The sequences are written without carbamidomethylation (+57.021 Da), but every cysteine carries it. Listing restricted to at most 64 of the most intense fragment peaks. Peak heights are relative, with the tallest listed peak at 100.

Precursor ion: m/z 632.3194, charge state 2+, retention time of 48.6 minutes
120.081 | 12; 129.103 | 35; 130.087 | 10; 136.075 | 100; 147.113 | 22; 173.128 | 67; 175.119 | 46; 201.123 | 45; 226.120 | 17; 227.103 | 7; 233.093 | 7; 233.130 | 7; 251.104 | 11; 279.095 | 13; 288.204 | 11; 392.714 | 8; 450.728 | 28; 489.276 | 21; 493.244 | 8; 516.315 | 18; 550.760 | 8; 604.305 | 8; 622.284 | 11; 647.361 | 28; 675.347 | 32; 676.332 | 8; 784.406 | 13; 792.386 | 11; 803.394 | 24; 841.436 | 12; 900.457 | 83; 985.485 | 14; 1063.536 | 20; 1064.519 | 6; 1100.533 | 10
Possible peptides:
#1 TVYPQADSNLR	confident, 99%
Mods: none
Chemical formula: C54H86N16O19
Calculated mass: 1262.6255 Da
Precursor error: -1.0 ppm
Stretches of unproven order: T1-V2, S8-N9
Labelled peaks: {"imm Y": 136.075, "a2": 173.128, "y1": 175.119, "b2": 201.123, "int PQ": 226.120, "y2": 288.204, "y8^2": 450.728, "y4": 489.276, "y5": 604.305, "y6": 675.347, "y7": 803.394, "y8": 900.457, "y9": 1063.536}

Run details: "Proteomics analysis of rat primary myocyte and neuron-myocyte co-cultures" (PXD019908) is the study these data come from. Sampled organism(s): Rattus norvegicus. The sample: material: neonatal cardiomyocyte and sympathetic neuron co-culture cells; treatment: co-culture with sympathetic stellate neurons. The protein sample was treated with trypsin for digestion. Spectra were acquired on Q Exactive.